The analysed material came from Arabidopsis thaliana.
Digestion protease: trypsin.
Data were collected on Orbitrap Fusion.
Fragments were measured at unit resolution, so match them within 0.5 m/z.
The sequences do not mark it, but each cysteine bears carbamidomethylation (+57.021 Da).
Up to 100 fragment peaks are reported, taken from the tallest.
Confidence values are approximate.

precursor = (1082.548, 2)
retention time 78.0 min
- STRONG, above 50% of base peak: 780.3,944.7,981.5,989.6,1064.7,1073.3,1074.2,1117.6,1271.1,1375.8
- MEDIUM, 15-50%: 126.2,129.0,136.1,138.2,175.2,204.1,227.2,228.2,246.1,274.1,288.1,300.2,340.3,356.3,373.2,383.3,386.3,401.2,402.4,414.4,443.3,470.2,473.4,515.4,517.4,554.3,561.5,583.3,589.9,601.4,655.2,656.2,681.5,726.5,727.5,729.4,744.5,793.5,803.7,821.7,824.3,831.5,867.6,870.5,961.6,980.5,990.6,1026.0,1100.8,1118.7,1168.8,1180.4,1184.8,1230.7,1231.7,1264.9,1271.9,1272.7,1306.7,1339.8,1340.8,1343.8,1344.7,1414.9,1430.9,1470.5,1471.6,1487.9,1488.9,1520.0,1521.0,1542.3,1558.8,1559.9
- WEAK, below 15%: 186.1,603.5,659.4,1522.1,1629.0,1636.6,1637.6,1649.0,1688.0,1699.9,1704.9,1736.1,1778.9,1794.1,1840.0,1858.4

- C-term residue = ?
  R, arginine.

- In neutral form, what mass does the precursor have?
  It comes to 2163.081 Da, via (m/z − 1.00728) × 2.

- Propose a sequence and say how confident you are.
  LYSLEAGSIIHSLCFSPNR 0.99

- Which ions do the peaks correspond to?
  175.2 -> y1+ +R, 386.3 -> y3+ +PN, 473.4 -> y4+ +S, 980.5 -> y8+, 1117.6 -> y9+ +H, 1230.7 -> y10+ +I, 1343.8 -> y11+ +I, 1430.9 -> y12+ +S, 1487.9 -> y13+ +G, 744.5 -> y13++, 1558.8 -> y14+ +A, 1688.0 -> y15+ +E, 944.7 -> y17++ +SL, 1184.8 -> b11+, 1778.9 -> b16+, 603.5 -> y5-NH3+, 659.4 -> b6-H2O+, 793.5 -> a8+, 780.3 -> y6+ or y14++, 1073.3 -> parent-H2O++, 136.1 -> imm Y, 1118.7 -> y9+ isotope, 1231.7 -> y10+ isotope, 1344.7 -> y11+ isotope, 1488.9 -> y13+ isotope, 1559.9 -> y14+ isotope

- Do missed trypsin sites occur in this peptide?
  Count: 0.

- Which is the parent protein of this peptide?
  Small ribosomal subunit protein RACK1y (RACK1B, Q9C4Z6), residues 228 to 246; number of other genes with the same peptide: 3.

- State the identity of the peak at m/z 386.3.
  What appears at m/z 386.3 is y3+, namely the last 3 residues (PNR), charge 1+.

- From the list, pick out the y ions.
  y1, y3, y4, y8, y9, y10, y11, y12, y13, y14, y15 and y17.